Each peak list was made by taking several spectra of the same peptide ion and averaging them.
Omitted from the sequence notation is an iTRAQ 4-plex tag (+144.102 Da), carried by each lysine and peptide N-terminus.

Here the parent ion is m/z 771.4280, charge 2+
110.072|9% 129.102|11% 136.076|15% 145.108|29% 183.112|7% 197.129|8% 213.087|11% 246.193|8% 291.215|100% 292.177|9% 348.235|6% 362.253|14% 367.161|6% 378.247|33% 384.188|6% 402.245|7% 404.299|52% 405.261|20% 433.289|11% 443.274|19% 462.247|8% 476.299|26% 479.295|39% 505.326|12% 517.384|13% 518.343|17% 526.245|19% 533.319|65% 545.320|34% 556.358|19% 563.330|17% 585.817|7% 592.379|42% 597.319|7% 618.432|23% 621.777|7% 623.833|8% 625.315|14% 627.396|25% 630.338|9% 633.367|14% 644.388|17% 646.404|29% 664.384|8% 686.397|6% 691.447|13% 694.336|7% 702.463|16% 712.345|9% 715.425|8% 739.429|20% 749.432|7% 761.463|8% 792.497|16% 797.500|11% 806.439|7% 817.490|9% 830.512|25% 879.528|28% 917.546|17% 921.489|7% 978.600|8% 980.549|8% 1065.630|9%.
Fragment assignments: 291.215 [y1 +K], 404.299 [y2 +L], 517.384 [y3 +I], 618.432 [y4 +T], 830.512 [y6 +PD], 917.546 [y7 +S], 292.177 [b1 +F], 526.245 [b3 +SM[+15.9949]], 625.315 [b4 +V], 712.345 [b5 +S], 462.247 [b3-CH4SO], 694.336 [b5-H2O], 597.319 [a4], 739.429 [precursor-CH4SO²⁺], 145.108 [cleaved tag]
Plausible peptides:
1. FSM[+15.9949]VSPDTILK, 99%
Modified residues: oxidation on M3 | Chemical formula: C64[13C]6H116N14[15N]2O20S | Matched intensity: 32% | Bond coverage: 8 of 10

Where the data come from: The sample material stems from Plasmodium falciparum. Fragmentation technique: HCD.